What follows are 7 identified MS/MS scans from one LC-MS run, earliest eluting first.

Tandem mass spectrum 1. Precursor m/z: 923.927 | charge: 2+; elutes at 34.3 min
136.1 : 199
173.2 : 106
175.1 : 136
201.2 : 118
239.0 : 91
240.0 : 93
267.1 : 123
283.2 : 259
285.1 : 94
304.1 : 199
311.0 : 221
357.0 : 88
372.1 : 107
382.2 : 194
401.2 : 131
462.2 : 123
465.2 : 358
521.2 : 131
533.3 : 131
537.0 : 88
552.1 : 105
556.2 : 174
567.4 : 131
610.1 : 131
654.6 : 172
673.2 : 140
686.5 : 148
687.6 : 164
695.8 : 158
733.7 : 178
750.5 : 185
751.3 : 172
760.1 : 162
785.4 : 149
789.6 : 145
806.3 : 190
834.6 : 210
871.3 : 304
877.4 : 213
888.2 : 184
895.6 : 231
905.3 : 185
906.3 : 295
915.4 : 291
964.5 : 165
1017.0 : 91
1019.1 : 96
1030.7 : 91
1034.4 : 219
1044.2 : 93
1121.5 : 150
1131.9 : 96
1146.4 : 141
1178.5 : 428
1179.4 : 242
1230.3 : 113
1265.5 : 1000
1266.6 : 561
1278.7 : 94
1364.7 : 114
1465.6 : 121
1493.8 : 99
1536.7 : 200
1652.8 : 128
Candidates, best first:
- YFATVSGSASETNVEER | high, 99%
What each peak is: 175.1 -> y1+; 283.2 -> a2+; 304.1 -> y2+; 311.0 -> b2+; 382.2 -> b3+; 465.2 -> b4-H2O+; 733.7 -> y14++; 1034.4 -> y9+; 1121.5 -> y10+; 1178.5 -> y11+; 1179.4 -> y11+ iso1; 1265.5 -> y12+; 1266.6 -> y12+ iso1; 1364.7 -> y13+; 1465.6 -> y14+; 1536.7 -> y15+

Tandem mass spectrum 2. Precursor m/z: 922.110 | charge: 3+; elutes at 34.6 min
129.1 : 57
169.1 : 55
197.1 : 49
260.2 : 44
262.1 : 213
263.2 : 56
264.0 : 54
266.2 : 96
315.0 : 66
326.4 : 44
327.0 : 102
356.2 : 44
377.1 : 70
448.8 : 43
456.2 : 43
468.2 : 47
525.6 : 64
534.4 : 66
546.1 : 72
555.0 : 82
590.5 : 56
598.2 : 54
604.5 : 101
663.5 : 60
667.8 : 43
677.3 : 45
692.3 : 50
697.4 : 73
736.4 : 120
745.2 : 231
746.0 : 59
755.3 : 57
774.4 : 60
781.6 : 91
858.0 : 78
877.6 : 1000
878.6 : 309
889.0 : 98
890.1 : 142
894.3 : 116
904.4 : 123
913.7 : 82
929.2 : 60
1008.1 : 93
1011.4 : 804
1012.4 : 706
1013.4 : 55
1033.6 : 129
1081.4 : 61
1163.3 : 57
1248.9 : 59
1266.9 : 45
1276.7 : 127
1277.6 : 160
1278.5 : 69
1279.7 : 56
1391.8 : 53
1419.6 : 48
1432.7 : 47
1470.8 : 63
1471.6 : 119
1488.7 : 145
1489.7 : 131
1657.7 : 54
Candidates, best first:
- SRAPDAVQADPPAPTQESNNELVDSR | fairly high, 90%
What each peak is: 262.1 -> y2+; 315.0 -> b3+; 377.1 -> y3+; 448.8 -> b9++; 555.0 -> b11++; 598.2 -> b6+; 697.4 -> b7+; 745.2 -> y13++; 877.6 -> y16++; 1011.4 -> b10+; 1033.6 -> y9+; 1276.7 -> b13+; 1470.8 -> y13-H2O+; 1471.6 -> y13-NH3+; 1488.7 -> y13+; 1489.7 -> y13+ iso1

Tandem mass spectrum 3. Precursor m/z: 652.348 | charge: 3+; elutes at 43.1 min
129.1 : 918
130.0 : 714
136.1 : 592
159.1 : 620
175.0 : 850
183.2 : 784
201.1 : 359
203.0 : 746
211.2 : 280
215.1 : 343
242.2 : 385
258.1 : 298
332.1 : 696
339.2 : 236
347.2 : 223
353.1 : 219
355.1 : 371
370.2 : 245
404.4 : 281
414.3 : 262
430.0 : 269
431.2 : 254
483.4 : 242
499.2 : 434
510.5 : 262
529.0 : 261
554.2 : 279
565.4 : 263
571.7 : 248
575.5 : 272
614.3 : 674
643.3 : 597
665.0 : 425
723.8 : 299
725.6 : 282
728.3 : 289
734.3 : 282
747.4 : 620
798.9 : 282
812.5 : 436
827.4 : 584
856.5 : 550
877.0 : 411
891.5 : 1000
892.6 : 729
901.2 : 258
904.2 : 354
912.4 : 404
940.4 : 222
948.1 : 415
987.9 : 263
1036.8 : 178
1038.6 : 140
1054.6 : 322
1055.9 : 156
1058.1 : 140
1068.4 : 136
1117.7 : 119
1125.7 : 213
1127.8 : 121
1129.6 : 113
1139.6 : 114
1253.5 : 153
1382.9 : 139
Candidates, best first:
- MAELQEQAAQLQPLKEK | high, 99%
What each peak is: 129.1 -> y1-H2O+; 175.0 -> a2+; 203.0 -> b2+; 258.1 -> y2-H2O+; 332.1 -> b3+; 404.4 -> y3+; 483.4 -> y8-H2O++; 614.3 -> y5+; 812.5 -> y14++; 877.0 -> y15++; 901.2 -> b8+; 912.4 -> y16++; 1054.6 -> y9+; 1125.7 -> y10+; 1253.5 -> y11+; 1382.9 -> y12+

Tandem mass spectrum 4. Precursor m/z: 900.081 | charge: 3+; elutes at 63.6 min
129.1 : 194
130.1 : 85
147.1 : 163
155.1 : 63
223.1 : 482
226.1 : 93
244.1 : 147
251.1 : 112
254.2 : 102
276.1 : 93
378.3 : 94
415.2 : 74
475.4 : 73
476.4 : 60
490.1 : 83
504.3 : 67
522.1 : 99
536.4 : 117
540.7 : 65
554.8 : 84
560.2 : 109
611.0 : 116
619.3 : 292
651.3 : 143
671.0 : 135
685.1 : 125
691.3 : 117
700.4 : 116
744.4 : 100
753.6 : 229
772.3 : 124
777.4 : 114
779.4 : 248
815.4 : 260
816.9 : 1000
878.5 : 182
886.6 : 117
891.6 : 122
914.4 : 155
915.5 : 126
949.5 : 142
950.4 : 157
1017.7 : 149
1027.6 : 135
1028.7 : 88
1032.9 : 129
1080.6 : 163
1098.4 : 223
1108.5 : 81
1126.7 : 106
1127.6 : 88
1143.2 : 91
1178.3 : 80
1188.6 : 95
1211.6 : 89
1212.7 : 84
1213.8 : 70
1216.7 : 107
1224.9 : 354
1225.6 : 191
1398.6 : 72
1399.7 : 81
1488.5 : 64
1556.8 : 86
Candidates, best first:
- SYPGVMHNTNQEEMMAVKDFLEK | high, 99%
What each peak is: 129.1 -> y1-H2O+; 147.1 -> y1+; 223.1 -> a2+; 251.1 -> b2+; 276.1 -> y2+; 475.4 -> y8++; 504.3 -> b5+; 536.4 -> y4+; 540.7 -> y9++; 651.3 -> y5+; 671.0 -> y11++ or b12-H2O++; 744.4 -> b13++; 772.3 -> b7+; 779.4 -> y6+; 816.9 -> y21+++; 878.5 -> y7+; 949.5 -> y8+; 1032.9 -> y17++; 1080.6 -> y9+; 1098.4 -> y18++; 1211.6 -> y10+; 1212.7 -> y10+ iso1; 1224.9 -> y21++

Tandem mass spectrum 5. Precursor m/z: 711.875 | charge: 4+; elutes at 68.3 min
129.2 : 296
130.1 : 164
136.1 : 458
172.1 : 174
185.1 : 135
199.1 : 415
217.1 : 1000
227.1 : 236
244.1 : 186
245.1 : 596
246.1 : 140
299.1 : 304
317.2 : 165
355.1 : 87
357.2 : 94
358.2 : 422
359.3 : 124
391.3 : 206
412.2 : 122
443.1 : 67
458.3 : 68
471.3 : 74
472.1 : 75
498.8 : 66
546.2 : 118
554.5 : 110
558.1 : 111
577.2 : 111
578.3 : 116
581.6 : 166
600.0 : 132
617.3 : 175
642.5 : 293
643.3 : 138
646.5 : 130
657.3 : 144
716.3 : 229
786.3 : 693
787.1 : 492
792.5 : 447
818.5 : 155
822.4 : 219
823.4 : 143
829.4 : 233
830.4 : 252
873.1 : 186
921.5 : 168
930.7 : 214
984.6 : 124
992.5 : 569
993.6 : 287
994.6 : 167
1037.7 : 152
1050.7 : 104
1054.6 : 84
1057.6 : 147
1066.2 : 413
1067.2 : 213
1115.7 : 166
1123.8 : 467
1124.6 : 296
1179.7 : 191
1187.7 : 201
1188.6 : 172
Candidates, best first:
- MILIQDGSQNTNMDKPLRIVGEPFK | high, 99%
What each peak is: 129.2 -> y1-H2O+; 217.1 -> a2+; 227.1 -> b2-H2O+; 245.1 -> b2+; 358.2 -> b3+; 359.3 -> b3+ iso1; 391.3 -> y3+; 443.1 -> a4+; 471.3 -> b4+; 577.2 -> y5+; 578.3 -> y10++; 642.5 -> y11++; 792.5 -> y21+++; 822.4 -> y14++; 873.1 -> y15++; 1037.7 -> y18++; 1066.2 -> y19++; 1123.8 -> y20++; 1187.7 -> y21++

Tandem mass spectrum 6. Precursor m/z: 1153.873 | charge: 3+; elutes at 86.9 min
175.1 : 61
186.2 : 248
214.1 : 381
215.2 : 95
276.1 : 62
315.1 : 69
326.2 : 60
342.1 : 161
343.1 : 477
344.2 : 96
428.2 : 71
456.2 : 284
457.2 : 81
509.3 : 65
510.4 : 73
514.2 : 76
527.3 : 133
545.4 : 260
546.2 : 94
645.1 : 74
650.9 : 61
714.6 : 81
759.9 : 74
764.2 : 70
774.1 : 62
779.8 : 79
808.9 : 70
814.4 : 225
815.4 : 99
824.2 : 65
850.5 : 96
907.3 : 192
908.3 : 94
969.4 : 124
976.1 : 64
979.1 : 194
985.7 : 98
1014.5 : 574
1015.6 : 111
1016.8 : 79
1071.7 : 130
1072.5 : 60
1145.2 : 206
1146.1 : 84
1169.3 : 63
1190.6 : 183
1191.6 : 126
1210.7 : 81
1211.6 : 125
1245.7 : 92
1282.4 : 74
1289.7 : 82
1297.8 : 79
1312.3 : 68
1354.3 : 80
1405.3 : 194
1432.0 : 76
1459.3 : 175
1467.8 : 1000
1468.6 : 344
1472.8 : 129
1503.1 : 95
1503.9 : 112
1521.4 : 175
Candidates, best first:
- NVELAPEDTAMFDGPLMDSHVSSTTPGDGVITR | high, 99%
What each peak is: 175.1 -> y1+; 186.2 -> a2+; 214.1 -> b2+; 276.1 -> y2+; 315.1 -> a3+; 326.2 -> b3-NH3+; 343.1 -> b3+; 428.2 -> a4+; 456.2 -> b4+; 457.2 -> b4+ iso1; 510.4 -> b5-NH3+; 527.3 -> b5+; 545.4 -> y5+; 546.2 -> y5+ iso1; 814.4 -> y8+; 815.4 -> y8+ iso1; 969.4 -> b9+; 985.7 -> y19++; 1071.7 -> y21++; 1145.2 -> y22++; 1190.6 -> y12+; 1191.6 -> y12+ iso1; 1210.7 -> y23++; 1289.7 -> y13+; 1354.3 -> y26++; 1503.1 -> y29++

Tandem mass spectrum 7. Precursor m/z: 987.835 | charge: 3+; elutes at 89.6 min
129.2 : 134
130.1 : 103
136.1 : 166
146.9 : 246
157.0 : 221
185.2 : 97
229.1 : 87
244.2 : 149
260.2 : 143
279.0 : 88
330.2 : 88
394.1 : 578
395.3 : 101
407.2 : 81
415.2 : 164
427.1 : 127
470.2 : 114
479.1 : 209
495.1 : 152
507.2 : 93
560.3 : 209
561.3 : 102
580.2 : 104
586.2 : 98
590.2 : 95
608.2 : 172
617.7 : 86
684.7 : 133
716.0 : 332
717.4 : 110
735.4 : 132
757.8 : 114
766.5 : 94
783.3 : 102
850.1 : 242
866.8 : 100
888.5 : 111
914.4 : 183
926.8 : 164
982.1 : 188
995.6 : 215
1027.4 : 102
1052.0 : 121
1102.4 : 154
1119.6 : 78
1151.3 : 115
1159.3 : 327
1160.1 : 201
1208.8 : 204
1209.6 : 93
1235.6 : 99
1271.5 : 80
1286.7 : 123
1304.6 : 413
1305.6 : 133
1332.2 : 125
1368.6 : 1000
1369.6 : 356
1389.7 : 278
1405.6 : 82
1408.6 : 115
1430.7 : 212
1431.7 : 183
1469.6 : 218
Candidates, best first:
- ALDDMVNTLKEISTPVDTNDRELMLK | high, 99%
What each peak is: 146.9 -> y1+; 157.0 -> a2+; 185.2 -> b2+; 260.2 -> y2+; 415.2 -> b4+; 560.3 -> y9++; 716.0 -> b13++; 766.5 -> y13++ or b14++; 850.1 -> y22+++; 866.8 -> y15++; 926.8 -> y24+++; 982.1 -> precursor-H2O+++; 1052.0 -> y18++; 1102.4 -> y19++ or y9-NH3+; 1119.6 -> y9+; 1159.3 -> y20++; 1208.8 -> y21++; 1332.2 -> y23++; 1408.6 -> b25++; 1430.7 -> y12+ or b13+

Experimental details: Taxonomy: Xenopus laevis. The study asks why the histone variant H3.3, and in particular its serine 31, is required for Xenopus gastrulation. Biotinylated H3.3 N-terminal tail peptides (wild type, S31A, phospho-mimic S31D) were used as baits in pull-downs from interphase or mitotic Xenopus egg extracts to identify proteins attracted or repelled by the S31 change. Conditions of this sample: material: egg extract; extract: biotinylated H3.3 N-terminal tail peptide pull-down, streptavidin beads. Enzyme used for proteolysis: trypsin. Fragmentation by HCD; spectra measured on Orbitrap Fusion. Fragments were measured at unit resolution, so match them within 0.5 m/z.